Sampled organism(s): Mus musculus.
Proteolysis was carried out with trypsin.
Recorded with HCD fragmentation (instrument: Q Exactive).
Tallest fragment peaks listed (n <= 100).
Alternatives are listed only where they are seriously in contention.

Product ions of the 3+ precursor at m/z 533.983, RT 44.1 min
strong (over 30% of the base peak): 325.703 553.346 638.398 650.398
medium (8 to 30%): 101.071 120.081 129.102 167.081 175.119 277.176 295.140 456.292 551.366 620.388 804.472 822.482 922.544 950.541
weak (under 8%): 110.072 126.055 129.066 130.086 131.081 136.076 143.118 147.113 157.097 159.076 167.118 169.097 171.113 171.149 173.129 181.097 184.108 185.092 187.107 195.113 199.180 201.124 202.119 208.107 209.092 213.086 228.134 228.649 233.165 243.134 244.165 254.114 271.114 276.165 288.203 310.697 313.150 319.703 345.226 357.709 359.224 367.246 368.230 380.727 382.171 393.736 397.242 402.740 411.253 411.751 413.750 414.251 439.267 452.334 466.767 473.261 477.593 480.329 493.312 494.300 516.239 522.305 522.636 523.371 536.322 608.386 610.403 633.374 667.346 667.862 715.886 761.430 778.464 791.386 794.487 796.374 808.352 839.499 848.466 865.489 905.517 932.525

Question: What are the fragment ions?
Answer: {"101.071": "immonium Q", "131.081": "internal-AS-CO", "157.097": "internal-SP-CO", "159.076": "internal-AS", "167.081": "internal-SP-H2O", "167.118": "internal-PP-CO", "169.097": "internal-PA", "175.119": "y1", "185.092": "internal-SP", "195.113": "internal-PP", "228.649": "y4(2+)", "277.176": "y5(2+)", "288.203": "y2", "295.140": "internal-PSQ-H2O", "310.697": "b6-H2O(2+)", "313.150": "internal-PSQ", "319.703": "b6(2+)", "325.703": "y6(2+)", "359.224": "b7-H2O(2+)", "367.246": "b3", "368.230": "b7(2+)", "402.740": "b8-H2O(2+)", "439.267": "y4-NH3", "452.334": "a4", "456.292": "y4", "466.767": "b9-H2O(2+)", "473.261": "y9-NH3(2+)", "480.329": "b4", "523.371": "a5", "536.322": "y5-NH3", "551.366": "b5", "553.346": "y5", "610.403": "a6", "620.388": "b6-H2O", "633.374": "y6-NH3", "638.398": "b6", "650.398": "y6", "761.430": "y7-NH3", "778.464": "y7", "794.487": "a8", "804.472": "b8-H2O", "822.482": "b8", "848.466": "y8-NH3", "865.489": "y8", "922.544": "a9", "932.525": "b9-H2O", "950.541": "b9"}

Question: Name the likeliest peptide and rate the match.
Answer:
  RPLIASPSQPPPALR, probability 0.99

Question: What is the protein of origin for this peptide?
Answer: E3 ubiquitin-protein ligase UHRF1 (Uhrf1, Q8VDF2), residues 284 to 298.

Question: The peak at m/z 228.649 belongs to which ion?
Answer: At m/z 228.649: y4(2+), corresponding to the last 4 residues (PALR), charge 2+.

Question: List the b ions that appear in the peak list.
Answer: b3, b4, b5, b6, b7, b8 and b9.